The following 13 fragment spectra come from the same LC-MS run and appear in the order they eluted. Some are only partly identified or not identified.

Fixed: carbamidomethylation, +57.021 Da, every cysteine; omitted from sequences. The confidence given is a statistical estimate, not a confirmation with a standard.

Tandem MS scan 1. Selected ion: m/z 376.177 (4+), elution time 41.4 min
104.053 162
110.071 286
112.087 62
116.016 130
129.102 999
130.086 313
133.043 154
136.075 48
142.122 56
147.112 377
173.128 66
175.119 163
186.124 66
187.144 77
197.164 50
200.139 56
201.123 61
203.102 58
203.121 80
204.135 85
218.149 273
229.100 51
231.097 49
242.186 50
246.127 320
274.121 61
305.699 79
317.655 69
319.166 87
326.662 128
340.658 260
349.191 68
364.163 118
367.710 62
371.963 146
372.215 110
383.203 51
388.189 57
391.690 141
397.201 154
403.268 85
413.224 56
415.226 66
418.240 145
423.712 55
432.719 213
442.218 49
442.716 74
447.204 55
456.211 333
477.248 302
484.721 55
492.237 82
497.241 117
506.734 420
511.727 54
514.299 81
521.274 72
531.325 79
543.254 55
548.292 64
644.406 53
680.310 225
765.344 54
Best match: EREQHIAECMAK
Conf.: 99%
Lower-ranked matches: -
Chemical formula: C60H100N20O21S2
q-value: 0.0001
Species: Homo sapiens
Explained peaks:
104.053 162 imm M
110.071 286 imm H
112.087 62 imm R-NH3
116.016 130 none
129.102 999 y_1-H2O
130.086 313 y_1-NH3
133.043 154 imm C(cam)
136.075 48 none
142.122 56 none
147.112 377 y_1
173.128 66 none
175.119 163 none
186.124 66 none
187.144 77 none
197.164 50 none
200.139 56 y_2-H2O
201.123 61 y_2-NH3
203.102 58 none
203.121 80 none
204.135 85 none
218.149 273 y_2
229.100 51 none
231.097 49 none
242.186 50 none
246.127 320 none
274.121 61 none
305.699 79 none
317.655 69 none
319.166 87 none
326.662 128 none
340.658 260 b_5²⁺
349.191 68 y_3
364.163 118 none
367.710 62 none
371.963 146 none
372.215 110 none
383.203 51 none
388.189 57 none
391.690 141 none
397.201 154 b_6²⁺
403.268 85 none
413.224 56 none
415.226 66 none
418.240 145 none
423.712 55 b_7-H2O²⁺
432.719 213 b_7²⁺
442.218 49 none
442.716 74 none
447.204 55 none
456.211 333 none
477.248 302 none
484.721 55 none
492.237 82 none
497.241 117 b_8²⁺
506.734 420 none
511.727 54 none
514.299 81 none
521.274 72 none
531.325 79 none
543.254 55 b_4
548.292 64 none
644.406 53 none
680.310 225 b_5
765.344 54 none

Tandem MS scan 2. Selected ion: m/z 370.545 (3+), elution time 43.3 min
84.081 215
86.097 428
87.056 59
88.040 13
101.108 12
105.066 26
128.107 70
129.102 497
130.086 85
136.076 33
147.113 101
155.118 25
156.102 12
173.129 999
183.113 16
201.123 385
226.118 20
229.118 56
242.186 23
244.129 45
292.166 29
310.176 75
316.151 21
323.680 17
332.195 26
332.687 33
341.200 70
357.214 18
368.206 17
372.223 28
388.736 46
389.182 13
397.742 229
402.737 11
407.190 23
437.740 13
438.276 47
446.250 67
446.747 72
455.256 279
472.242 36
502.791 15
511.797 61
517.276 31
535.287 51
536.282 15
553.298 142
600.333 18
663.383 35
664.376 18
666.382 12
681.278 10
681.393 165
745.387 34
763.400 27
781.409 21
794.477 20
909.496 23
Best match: SIDLKDKYK
Conf.: 99%
Lower-ranked matches: -
Chemical formula: C50H84N12O16
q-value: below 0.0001
Explained peaks:
84.081 215 imm K-NH3
86.097 428 imm L/I
87.056 59 none
88.040 13 imm D
101.108 12 imm K
105.066 26 none
128.107 70 none
129.102 497 y_1-H2O
130.086 85 y_1-NH3
136.076 33 imm Y
147.113 101 y_1
155.118 25 none
156.102 12 none
173.129 999 a_2
183.113 16 b_2-H2O
201.123 385 b_2
226.118 20 none
229.118 56 internal ID
242.186 23 internal LK
244.129 45 internal KD
292.166 29 y_2-H2O
310.176 75 y_2
316.151 21 b_3
323.680 17 none
332.195 26 y_5-H2O²⁺
332.687 33 y_5-NH3²⁺
341.200 70 y_5²⁺
357.214 18 internal DLK
368.206 17 none
372.223 28 internal KDK
388.736 46 y_6-H2O²⁺
389.182 13 none
397.742 229 y_6²⁺
402.737 11 none
407.190 23 internal DKY
437.740 13 none
438.276 47 y_3
446.250 67 y_7-H2O²⁺
446.747 72 y_7-NH3²⁺
455.256 279 y_7²⁺
472.242 36 internal DLKD
502.791 15 y_8-H2O²⁺
511.797 61 y_8²⁺
517.276 31 none
535.287 51 y_4-H2O
536.282 15 none
553.298 142 y_4
600.333 18 none
663.383 35 y_5-H2O
664.376 18 none
666.382 12 none
681.278 10 none
681.393 165 y_5
745.387 34 none
763.400 27 none
781.409 21 none
794.477 20 y_6
909.496 23 y_7

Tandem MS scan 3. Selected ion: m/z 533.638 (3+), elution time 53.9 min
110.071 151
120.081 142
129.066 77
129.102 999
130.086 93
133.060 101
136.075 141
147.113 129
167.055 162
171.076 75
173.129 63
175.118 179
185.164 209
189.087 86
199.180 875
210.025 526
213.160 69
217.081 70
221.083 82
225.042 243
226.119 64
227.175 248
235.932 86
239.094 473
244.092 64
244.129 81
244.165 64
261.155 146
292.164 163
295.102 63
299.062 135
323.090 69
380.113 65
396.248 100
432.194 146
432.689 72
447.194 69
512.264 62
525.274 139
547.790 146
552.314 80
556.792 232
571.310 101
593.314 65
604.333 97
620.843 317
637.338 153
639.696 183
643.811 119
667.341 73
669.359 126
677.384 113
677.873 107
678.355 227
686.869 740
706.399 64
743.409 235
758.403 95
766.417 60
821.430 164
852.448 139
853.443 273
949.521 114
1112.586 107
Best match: LIVAREHIDKYKN
Conf.: 99%
Lower-ranked matches: -
Chemical formula: C72H119N21O20
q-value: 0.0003
Species: Homo sapiens
Explained peaks:
110.071 151 imm H
120.081 142 none
129.066 77 none
129.102 999 none
130.086 93 none
133.060 101 y_1
136.075 141 imm Y
147.113 129 none
167.055 162 none
171.076 75 none
173.129 63 none
175.118 179 none
185.164 209 none
189.087 86 none
199.180 875 a_2
210.025 526 none
213.160 69 none
217.081 70 none
221.083 82 none
225.042 243 none
226.119 64 none
227.175 248 b_2
235.932 86 none
239.094 473 none
244.092 64 none
244.129 81 y_2-NH3
244.165 64 none
261.155 146 y_2
292.164 163 none
295.102 63 none
299.062 135 none
323.090 69 none
380.113 65 none
396.248 100 none
432.194 146 none
432.689 72 none
447.194 69 none
512.264 62 none
525.274 139 none
547.790 146 none
552.314 80 y_4
556.792 232 none
571.310 101 none
593.314 65 none
604.333 97 none
620.843 317 none
637.338 153 y_10²⁺
639.696 183 none
643.811 119 none
667.341 73 y_5
669.359 126 none
677.384 113 none
677.873 107 none
678.355 227 y_11-NH3²⁺
686.869 740 y_11²⁺
706.399 64 none
743.409 235 y_12²⁺
758.403 95 none
766.417 60 none
821.430 164 none
852.448 139 none
853.443 273 none
949.521 114 none
1112.586 107 none

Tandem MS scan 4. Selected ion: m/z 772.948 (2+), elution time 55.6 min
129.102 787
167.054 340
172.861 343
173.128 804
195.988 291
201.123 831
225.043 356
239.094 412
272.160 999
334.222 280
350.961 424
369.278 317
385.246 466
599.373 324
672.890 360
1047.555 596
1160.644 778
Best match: TVALLTEKKADVEK
Conf.: 90%
Lower-ranked matches: -
Chemical formula: C68H121N17O23
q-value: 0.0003
Explained peaks:
129.102 787 y_1-H2O
167.054 340 none
172.861 343 none
173.128 804 a_2
195.988 291 none
201.123 831 b_2
225.043 356 none
239.094 412 none
272.160 999 b_3
334.222 280 none
350.961 424 none
369.278 317 none
385.246 466 b_4
599.373 324 b_6
672.890 360 y_12²⁺
1047.555 596 y_9
1160.644 778 y_10

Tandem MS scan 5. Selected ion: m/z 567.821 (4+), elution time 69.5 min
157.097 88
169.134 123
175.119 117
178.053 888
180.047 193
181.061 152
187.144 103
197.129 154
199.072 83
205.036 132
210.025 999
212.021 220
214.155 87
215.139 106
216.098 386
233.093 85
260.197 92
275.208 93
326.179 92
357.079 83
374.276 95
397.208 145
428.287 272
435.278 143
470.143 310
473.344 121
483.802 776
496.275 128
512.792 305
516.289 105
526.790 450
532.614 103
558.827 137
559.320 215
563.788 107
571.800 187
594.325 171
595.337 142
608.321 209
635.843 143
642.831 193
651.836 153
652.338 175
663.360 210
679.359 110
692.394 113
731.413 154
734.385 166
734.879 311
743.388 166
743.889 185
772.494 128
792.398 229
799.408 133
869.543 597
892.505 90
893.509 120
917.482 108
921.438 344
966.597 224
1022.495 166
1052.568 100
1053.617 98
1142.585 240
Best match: NKKLEEGGPVYSPPAEVVVKK
Conf.: 90%
Lower-ranked matches: -
Chemical formula: C103H170N26O31
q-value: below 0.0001
Species: Homo sapiens
Explained peaks:
157.097 88 none
169.134 123 none
175.119 117 none
178.053 888 none
180.047 193 none
181.061 152 none
187.144 103 none
197.129 154 none
199.072 83 none
205.036 132 none
210.025 999 none
212.021 220 none
214.155 87 none
215.139 106 none
216.098 386 none
233.093 85 none
260.197 92 none
275.208 93 y_2
326.179 92 none
357.079 83 none
374.276 95 y_3
397.208 145 internal PAEV
428.287 272 none
435.278 143 y_8²⁺
470.143 310 none
473.344 121 y_4
483.802 776 y_9²⁺
496.275 128 internal PAEVV
512.792 305 none
516.289 105 none
526.790 450 b_10²⁺
532.614 103 none
558.827 137 none
559.320 215 none
563.788 107 none
571.800 187 none
594.325 171 none
595.337 142 none
608.321 209 b_11²⁺
635.843 143 none
642.831 193 b_12-H2O²⁺
651.836 153 b_12²⁺
652.338 175 b_12²⁺ iso1
663.360 210 none
679.359 110 none
692.394 113 none
731.413 154 none
734.385 166 none
734.879 311 none
743.388 166 none
743.889 185 none
772.494 128 y_7
792.398 229 none
799.408 133 none
869.543 597 y_8
892.505 90 none
893.509 120 none
917.482 108 none
921.438 344 none
966.597 224 y_9
1022.495 166 none
1052.568 100 b_10
1053.617 98 none
1142.585 240 none
Probable co-eluting peptide: LTEEFQNVR [z=2] - y_1 175.119, b_2 215.139, y_4 516.289, y_5 663.360, y_6 792.398, y_7 921.438, y_8 1022.495

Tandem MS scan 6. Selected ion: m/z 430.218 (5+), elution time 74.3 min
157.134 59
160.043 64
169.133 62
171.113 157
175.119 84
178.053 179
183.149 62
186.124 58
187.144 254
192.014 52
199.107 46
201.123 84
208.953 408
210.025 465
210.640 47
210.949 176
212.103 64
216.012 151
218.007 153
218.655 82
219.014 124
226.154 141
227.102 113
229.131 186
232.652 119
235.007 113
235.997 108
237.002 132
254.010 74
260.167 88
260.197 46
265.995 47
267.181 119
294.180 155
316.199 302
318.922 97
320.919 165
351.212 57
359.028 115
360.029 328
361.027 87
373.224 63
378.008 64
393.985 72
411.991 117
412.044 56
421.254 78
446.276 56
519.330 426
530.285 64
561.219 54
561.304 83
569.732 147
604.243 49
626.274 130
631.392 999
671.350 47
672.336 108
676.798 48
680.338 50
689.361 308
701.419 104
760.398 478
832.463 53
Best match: TLKEACDQHGPDLYPKFK
Conf.: 30%
Lower-ranked matches: TLKEACDQHGPDIYPKFK, 30%; another sequence or form, 40%
The I/L forms fit the peaks equally well.
Explained peaks (top candidate):
157.134 59 none
160.043 64 none
169.133 62 none
171.113 157 none
175.119 84 none
178.053 179 none
183.149 62 none
186.124 58 none
187.144 254 a_2
192.014 52 none
199.107 46 none
201.123 84 none
208.953 408 none
210.025 465 none
210.640 47 none
210.949 176 none
212.103 64 none
216.012 151 none
218.007 153 none
218.655 82 none
219.014 124 none
226.154 141 none
227.102 113 none
229.131 186 none
232.652 119 none
235.007 113 none
235.997 108 none
237.002 132 none
254.010 74 none
260.167 88 y_4²⁺
260.197 46 none
265.995 47 none
267.181 119 none
294.180 155 y_2
316.199 302 none
318.922 97 none
320.919 165 none
351.212 57 none
359.028 115 none
360.029 328 none
361.027 87 none
373.224 63 none
378.008 64 none
393.985 72 none
411.991 117 none
412.044 56 none
421.254 78 none
446.276 56 none
519.330 426 y_4
530.285 64 none
561.219 54 none
561.304 83 none
569.732 147 none
604.243 49 none
626.274 130 none
631.392 999 none
671.350 47 none
672.336 108 none
676.798 48 b_12²⁺
680.338 50 none
689.361 308 none
701.419 104 none
760.398 478 none
832.463 53 none

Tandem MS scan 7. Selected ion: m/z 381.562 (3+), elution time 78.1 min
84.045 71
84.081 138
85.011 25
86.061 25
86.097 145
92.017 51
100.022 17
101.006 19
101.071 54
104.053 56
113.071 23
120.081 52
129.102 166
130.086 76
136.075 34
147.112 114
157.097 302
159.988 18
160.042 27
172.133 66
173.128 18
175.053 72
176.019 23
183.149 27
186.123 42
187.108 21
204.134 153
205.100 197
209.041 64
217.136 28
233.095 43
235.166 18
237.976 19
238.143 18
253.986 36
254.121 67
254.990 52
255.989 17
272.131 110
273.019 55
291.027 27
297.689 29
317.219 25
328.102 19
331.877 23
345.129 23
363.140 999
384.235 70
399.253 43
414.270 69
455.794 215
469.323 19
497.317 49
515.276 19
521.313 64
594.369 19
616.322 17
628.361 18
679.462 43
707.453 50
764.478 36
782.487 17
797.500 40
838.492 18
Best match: TMLNRIPLGK
Conf.: 99%
Lower-ranked matches: -
Chemical formula: C50H91N15O13S
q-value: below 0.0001
Species: Homo sapiens
Explained peaks:
84.045 71 none
84.081 138 imm K-NH3
85.011 25 none
86.061 25 none
86.097 145 imm L/I
92.017 51 none
100.022 17 none
101.006 19 none
101.071 54 none
104.053 56 imm M
113.071 23 none
120.081 52 none
129.102 166 y_1-H2O
130.086 76 y_1-NH3
136.075 34 none
147.112 114 y_1
157.097 302 none
159.988 18 none
160.042 27 none
172.133 66 none
173.128 18 none
175.053 72 none
176.019 23 none
183.149 27 none
186.123 42 y_2-H2O
187.108 21 y_2-NH3
204.134 153 y_2
205.100 197 a_2
209.041 64 none
217.136 28 none
233.095 43 b_2
235.166 18 none
237.976 19 none
238.143 18 none
253.986 36 none
254.121 67 none
254.990 52 none
255.989 17 none
272.131 110 none
273.019 55 none
291.027 27 none
297.689 29 none
317.219 25 y_3
328.102 19 none
331.877 23 none
345.129 23 none
363.140 999 none
384.235 70 internal LNR
399.253 43 y_7²⁺
414.270 69 y_4
455.794 215 y_8²⁺
469.323 19 none
497.317 49 internal LNRI
515.276 19 internal MLNR
521.313 64 y_9²⁺
594.369 19 none
616.322 17 b_5
628.361 18 none
679.462 43 none
707.453 50 none
764.478 36 none
782.487 17 none
797.500 40 y_7
838.492 18 none

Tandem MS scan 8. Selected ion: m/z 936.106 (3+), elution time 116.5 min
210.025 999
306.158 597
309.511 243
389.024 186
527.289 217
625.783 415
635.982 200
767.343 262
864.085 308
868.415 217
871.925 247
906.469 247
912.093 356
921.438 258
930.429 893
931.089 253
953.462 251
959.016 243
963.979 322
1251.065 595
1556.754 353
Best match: SEIQAEQDRKIEEVRDAMENEMR
Conf.: 60%
Lower-ranked matches: another sequence or form, 40%
Explained peaks:
210.025 999 none
306.158 597 y_2
309.511 243 none
389.024 186 none
527.289 217 none
625.783 415 y_10²⁺
635.982 200 none
767.343 262 none
864.085 308 y_21³⁺
868.415 217 none
871.925 247 none
906.469 247 b_15²⁺
912.093 356 none
921.438 258 none
930.429 893 prec-NH3³⁺
931.089 253 none
953.462 251 y_15²⁺
959.016 243 none
963.979 322 b_16²⁺
1251.065 595 b_21²⁺
1556.754 353 b_13

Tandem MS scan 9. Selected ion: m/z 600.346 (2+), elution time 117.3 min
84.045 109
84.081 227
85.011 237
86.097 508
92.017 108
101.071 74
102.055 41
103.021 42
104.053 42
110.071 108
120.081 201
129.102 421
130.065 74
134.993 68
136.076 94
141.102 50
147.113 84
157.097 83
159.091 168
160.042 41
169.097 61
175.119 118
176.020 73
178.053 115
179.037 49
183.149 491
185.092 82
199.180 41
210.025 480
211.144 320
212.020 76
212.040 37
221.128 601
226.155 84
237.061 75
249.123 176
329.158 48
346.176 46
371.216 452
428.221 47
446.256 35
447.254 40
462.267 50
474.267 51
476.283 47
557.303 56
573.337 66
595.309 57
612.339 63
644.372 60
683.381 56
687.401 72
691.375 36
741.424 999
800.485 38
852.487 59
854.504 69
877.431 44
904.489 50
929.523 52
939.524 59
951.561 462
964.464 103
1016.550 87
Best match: TFPLPAVGLER
Conf.: 90%
Lower-ranked matches: -
Chemical formula: C56H90N14O15
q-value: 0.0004
Species: Homo sapiens
Explained peaks:
84.045 109 imm E-H2O
84.081 227 none
85.011 237 none
86.097 508 imm L/I
92.017 108 none
101.071 74 none
102.055 41 imm E
103.021 42 none
104.053 42 none
110.071 108 none
120.081 201 imm F
129.102 421 internal VG-CO
130.065 74 none
134.993 68 none
136.076 94 none
141.102 50 internal PA-CO
147.113 84 none
157.097 83 internal VG
159.091 168 none
160.042 41 none
169.097 61 internal PA
175.119 118 y_1
176.020 73 none
178.053 115 none
179.037 49 none
183.149 491 internal PL-CO
185.092 82 none
199.180 41 none
210.025 480 none
211.144 320 internal PL
212.020 76 none
212.040 37 none
221.128 601 a_2
226.155 84 none
237.061 75 none
249.123 176 b_2
329.158 48 none
346.176 46 b_3
371.216 452 y_7²⁺
428.221 47 none
446.256 35 none
447.254 40 none
462.267 50 none
474.267 51 y_4
476.283 47 y_9²⁺
557.303 56 none
573.337 66 y_5
595.309 57 none
612.339 63 none
644.372 60 y_6
683.381 56 none
687.401 72 none
691.375 36 none
741.424 999 y_7
800.485 38 none
852.487 59 none
854.504 69 y_8
877.431 44 none
904.489 50 none
929.523 52 none
939.524 59 none
951.561 462 y_9
964.464 103 none
1016.550 87 none

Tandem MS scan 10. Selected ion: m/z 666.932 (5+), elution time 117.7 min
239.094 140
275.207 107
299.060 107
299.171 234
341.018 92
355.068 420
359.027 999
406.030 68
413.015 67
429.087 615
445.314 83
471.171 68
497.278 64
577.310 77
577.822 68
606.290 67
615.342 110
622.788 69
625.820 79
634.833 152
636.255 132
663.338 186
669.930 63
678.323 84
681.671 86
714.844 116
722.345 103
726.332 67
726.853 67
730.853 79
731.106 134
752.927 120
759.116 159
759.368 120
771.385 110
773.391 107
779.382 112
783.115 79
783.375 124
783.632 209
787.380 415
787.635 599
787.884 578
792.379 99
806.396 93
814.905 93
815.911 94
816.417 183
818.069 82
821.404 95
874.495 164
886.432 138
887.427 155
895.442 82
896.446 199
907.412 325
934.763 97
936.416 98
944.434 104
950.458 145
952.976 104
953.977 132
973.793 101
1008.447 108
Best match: AINLAKSEMEMAHLYSLCDAAHAQTEVAKK
Conf.: 90%
Lower-ranked matches: -
Chemical formula: C142H232N40O46S3
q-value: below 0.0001
Explained peaks:
239.094 140 none
275.207 107 y_2
299.060 107 none
299.171 234 b_3
341.018 92 none
355.068 420 none
359.027 999 none
406.030 68 none
413.015 67 none
429.087 615 none
445.314 83 y_4
471.171 68 none
497.278 64 y_9-H2O²⁺
577.310 77 y_11²⁺
577.822 68 none
606.290 67 none
615.342 110 none
622.788 69 none
625.820 79 y_12-H2O²⁺
634.833 152 y_12²⁺
636.255 132 none
663.338 186 prec-H2O⁵⁺
669.930 63 none
678.323 84 none
681.671 86 none
714.844 116 y_13²⁺
722.345 103 none
726.332 67 none
726.853 67 none
730.853 79 none
731.106 134 none
752.927 120 none
759.116 159 none
759.368 120 none
771.385 110 y_14²⁺
773.391 107 none
779.382 112 none
783.115 79 none
783.375 124 none
783.632 209 none
787.380 415 none
787.635 599 none
787.884 578 none
792.379 99 none
806.396 93 y_15-NH3²⁺
814.905 93 y_15²⁺
815.911 94 none
816.417 183 none
818.069 82 none
821.404 95 none
874.495 164 y_8
886.432 138 b_16-H2O²⁺
887.427 155 y_16-H2O²⁺
895.442 82 b_16²⁺
896.446 199 y_16²⁺
907.412 325 y_24³⁺
934.763 97 none
936.416 98 none
944.434 104 none
950.458 145 none
952.976 104 y_17²⁺
953.977 132 none
973.793 101 y_26³⁺
1008.447 108 none

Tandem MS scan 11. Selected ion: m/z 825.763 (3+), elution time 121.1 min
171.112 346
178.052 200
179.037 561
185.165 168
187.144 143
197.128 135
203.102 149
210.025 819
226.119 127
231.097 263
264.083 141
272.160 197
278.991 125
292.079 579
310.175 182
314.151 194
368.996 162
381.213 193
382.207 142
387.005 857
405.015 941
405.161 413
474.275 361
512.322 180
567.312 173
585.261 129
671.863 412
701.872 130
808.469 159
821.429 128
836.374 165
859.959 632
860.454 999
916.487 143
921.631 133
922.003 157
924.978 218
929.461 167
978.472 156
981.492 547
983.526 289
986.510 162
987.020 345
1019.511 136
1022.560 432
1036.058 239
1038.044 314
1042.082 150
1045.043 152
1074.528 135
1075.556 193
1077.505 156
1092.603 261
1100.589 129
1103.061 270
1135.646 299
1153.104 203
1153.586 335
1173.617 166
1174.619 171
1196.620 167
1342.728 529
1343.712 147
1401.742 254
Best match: MCLVEIEKAPKVVAACAMPVMK
Conf.: 90%
Lower-ranked matches: -
Chemical formula: C107H187N27O29S5
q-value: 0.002
Explained peaks:
171.112 346 none
178.052 200 none
179.037 561 none
185.165 168 none
187.144 143 none
197.128 135 none
203.102 149 none
210.025 819 none
226.119 127 none
231.097 263 none
264.083 141 a_2
272.160 197 none
278.991 125 none
292.079 579 b_2
310.175 182 none
314.151 194 none
368.996 162 none
381.213 193 none
382.207 142 none
387.005 857 none
405.015 941 none
405.161 413 b_3
474.275 361 y_4
512.322 180 none
567.312 173 none
585.261 129 none
671.863 412 none
701.872 130 none
808.469 159 none
821.429 128 none
836.374 165 y_7
859.959 632 none
860.454 999 none
916.487 143 none
921.631 133 none
922.003 157 y_17²⁺
924.978 218 none
929.461 167 none
978.472 156 y_9
981.492 547 none
983.526 289 none
986.510 162 y_18²⁺
987.020 345 y_18²⁺ iso1
1019.511 136 none
1022.560 432 none
1036.058 239 y_19²⁺
1038.044 314 none
1042.082 150 none
1045.043 152 none
1074.528 135 b_9
1075.556 193 none
1077.505 156 none
1092.603 261 y_20²⁺
1100.589 129 none
1103.061 270 none
1135.646 299 none
1153.104 203 none
1153.586 335 b_10-H2O
1173.617 166 none
1174.619 171 none
1196.620 167 none
1342.728 529 none
1343.712 147 none
1401.742 254 y_13

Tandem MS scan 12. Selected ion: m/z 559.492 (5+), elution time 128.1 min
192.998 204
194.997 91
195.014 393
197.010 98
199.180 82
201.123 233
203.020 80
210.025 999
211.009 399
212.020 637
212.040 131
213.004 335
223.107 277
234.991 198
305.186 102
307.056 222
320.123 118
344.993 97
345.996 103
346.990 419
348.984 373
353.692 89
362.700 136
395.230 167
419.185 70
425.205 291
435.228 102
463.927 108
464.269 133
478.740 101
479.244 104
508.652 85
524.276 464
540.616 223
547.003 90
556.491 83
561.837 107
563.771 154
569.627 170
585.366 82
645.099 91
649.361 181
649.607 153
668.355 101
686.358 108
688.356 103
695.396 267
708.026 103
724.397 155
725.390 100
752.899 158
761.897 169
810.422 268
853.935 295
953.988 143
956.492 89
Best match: MRHVISYSLSPFEQRAYPHVFTK
Conf.: 90%
Lower-ranked matches: -
Chemical formula: C129H193N35O33S
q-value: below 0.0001
Species: Homo sapiens
Explained peaks:
192.998 204 none
194.997 91 none
195.014 393 none
197.010 98 none
199.180 82 none
201.123 233 none
203.020 80 none
210.025 999 none
211.009 399 none
212.020 637 none
212.040 131 none
213.004 335 none
223.107 277 none
234.991 198 none
305.186 102 none
307.056 222 none
320.123 118 none
344.993 97 none
345.996 103 none
346.990 419 none
348.984 373 none
353.692 89 b_6-H2O²⁺
362.700 136 b_6²⁺
395.230 167 y_3
419.185 70 none
425.205 291 b_3
435.228 102 b_7-H2O²⁺
463.927 108 none
464.269 133 none
478.740 101 b_8-H2O²⁺
479.244 104 b_8-H2O²⁺ iso1
508.652 85 none
524.276 464 b_4
540.616 223 y_13³⁺
547.003 90 none
556.491 83 none
561.837 107 none
563.771 154 none
569.627 170 y_14³⁺
585.366 82 none
645.099 91 none
649.361 181 none
649.607 153 none
668.355 101 none
686.358 108 none
688.356 103 y_11²⁺
695.396 267 none
708.026 103 none
724.397 155 b_6
725.390 100 none
752.899 158 none
761.897 169 y_12²⁺
810.422 268 y_13²⁺
853.935 295 y_14²⁺
953.988 143 y_16²⁺
956.492 89 none

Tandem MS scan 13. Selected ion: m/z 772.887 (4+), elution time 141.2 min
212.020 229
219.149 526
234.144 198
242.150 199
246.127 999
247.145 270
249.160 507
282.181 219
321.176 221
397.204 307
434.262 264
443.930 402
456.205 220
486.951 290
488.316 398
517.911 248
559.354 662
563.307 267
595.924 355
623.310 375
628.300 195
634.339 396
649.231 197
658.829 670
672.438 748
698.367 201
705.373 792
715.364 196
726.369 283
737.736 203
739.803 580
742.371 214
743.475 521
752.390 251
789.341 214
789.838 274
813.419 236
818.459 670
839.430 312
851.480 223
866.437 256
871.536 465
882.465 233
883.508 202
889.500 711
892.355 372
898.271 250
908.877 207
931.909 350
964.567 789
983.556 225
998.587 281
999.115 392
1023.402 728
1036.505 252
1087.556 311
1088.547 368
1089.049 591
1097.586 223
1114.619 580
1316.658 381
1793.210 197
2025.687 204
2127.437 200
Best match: MDGGRYPDMPTAADVVNALDQQALASILR
Conf.: 90%
Lower-ranked matches: -
Chemical formula: C131H214N38O44S2
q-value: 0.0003
Species: Homo sapiens
Explained peaks:
212.020 229 none
219.149 526 none
234.144 198 none
242.150 199 none
246.127 999 none
247.145 270 none
249.160 507 none
282.181 219 none
321.176 221 none
397.204 307 none
434.262 264 none
443.930 402 none
456.205 220 internal PTAAD
486.951 290 none
488.316 398 y_4
517.911 248 none
559.354 662 y_5
563.307 267 none
595.924 355 none
623.310 375 none
628.300 195 none
634.339 396 none
649.231 197 none
658.829 670 none
672.438 748 y_6
698.367 201 none
705.373 792 none
715.364 196 none
726.369 283 none
737.736 203 none
739.803 580 b_14²⁺
742.371 214 none
743.475 521 y_7
752.390 251 none
789.341 214 b_15²⁺
789.838 274 b_15²⁺ iso1
813.419 236 none
818.459 670 none
839.430 312 none
851.480 223 none
866.437 256 none
871.536 465 y_8
882.465 233 none
883.508 202 none
889.500 711 none
892.355 372 b_8
898.271 250 none
908.877 207 none
931.909 350 none
964.567 789 none
983.556 225 none
998.587 281 none
999.115 392 none
1023.402 728 b_9
1036.505 252 none
1087.556 311 none
1088.547 368 none
1089.049 591 none
1097.586 223 y_10-NH3
1114.619 580 y_10
1316.658 381 none
1793.210 197 none
2025.687 204 none
2127.437 200 none
Probable co-eluting peptide: VFPDKEVMLDAALALAAEISSK [z=3] - y_2 234.144, b_2 247.145, y_3 321.176, y_4 434.262, y_6 634.339, y_7 705.373, y_8 818.459, y_9 889.500, b_12 1316.658

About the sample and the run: Species in the dataset: Homo sapiens and Mus musculus. The peptides come from proteins digested with trypsin. Acquired on Q Exactive.